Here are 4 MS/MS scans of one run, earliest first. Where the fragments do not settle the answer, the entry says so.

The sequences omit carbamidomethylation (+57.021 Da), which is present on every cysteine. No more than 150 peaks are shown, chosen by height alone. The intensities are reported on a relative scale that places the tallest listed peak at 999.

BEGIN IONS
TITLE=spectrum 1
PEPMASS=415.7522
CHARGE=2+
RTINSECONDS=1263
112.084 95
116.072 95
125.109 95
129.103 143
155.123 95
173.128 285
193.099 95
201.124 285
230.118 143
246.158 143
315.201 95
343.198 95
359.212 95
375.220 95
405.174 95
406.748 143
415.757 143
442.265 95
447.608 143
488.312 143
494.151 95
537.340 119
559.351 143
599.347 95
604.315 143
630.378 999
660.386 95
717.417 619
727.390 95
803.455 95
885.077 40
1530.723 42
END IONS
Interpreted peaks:
y(6)+ 630.378
y(7)+ 717.417
a(2)+ 173.128
b(2)+ 201.124
y(1)-H2O+ 129.103
prec-H2O++ 406.748
prec++ 415.757
y(4)+ 488.312
y(5)+ 559.351
b(6)-H2O+ 537.340
a(4)+ 315.201
b(4)+ 343.198
y(7)++ 359.212
y(3)+ 375.220
Proposed peptides:
#1 LSAALVEK [strong]
Molecular formula: C37H67N9O12
Calculated monoisotopic mass: 829.4909 Da
Precursor error: -1.3 ppm
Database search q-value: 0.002
Protein match: Myosin-9 isoform X1 (LOC101513296, A0A3Q7YFX4)
Residues the ladder does not order: V6-K8

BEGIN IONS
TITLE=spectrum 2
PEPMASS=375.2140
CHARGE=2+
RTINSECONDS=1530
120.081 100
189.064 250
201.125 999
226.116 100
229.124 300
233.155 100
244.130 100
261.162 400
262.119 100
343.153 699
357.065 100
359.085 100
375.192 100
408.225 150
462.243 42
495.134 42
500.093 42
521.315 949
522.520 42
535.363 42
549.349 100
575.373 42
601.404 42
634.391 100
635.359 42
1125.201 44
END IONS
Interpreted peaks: -
Proposed peptides: no confident match

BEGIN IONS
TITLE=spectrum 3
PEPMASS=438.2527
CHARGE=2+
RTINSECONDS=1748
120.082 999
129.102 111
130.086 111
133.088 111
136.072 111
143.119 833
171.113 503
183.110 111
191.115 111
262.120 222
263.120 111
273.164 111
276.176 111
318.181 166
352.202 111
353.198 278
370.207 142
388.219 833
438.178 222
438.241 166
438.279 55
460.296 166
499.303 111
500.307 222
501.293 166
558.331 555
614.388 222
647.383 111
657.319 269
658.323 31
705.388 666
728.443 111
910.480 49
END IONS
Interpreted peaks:
Imm-F 120.082
a(2)+ 143.119
y(4)+ 388.219
y(7)+ 705.388
y(6)+ 558.331
b(2)+ 171.113
y(7)++ 353.198
b(3)+ 318.181
y(5)+ 501.293
y(4)-H2O+ 370.207
y(1)-H2O+ 129.102
y(1)-NH3+ 130.086
Proposed peptides:
#1 GIFGIPSGK [strong]
Molecular formula: C41H66N10O11
Calculated monoisotopic mass: 874.4913 Da
Precursor error: -0.5 ppm
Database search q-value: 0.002
Protein match: Probable plastid-lipid-associated protein 7, chloroplastic (LOC101502772, A0A1S2YFB6)
Residues the ladder does not order: G1-I2, P6-K9

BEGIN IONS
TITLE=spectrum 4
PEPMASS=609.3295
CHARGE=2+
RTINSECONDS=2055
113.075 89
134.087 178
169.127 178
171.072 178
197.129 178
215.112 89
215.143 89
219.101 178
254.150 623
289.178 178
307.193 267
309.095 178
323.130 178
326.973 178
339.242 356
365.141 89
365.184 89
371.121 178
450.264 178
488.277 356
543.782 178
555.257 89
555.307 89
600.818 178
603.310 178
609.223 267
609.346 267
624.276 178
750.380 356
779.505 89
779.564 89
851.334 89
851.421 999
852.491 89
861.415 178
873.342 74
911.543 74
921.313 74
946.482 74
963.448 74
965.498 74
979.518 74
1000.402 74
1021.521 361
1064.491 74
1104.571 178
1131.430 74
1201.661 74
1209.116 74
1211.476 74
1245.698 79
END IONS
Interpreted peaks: -
Proposed peptides: not identified

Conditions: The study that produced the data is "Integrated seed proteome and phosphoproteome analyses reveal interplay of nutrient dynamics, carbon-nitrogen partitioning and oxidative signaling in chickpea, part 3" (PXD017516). Sample: Cicer arietinum. Peptides were produced with trypsin as the protease. Spectrometer: TripleTOF 6600.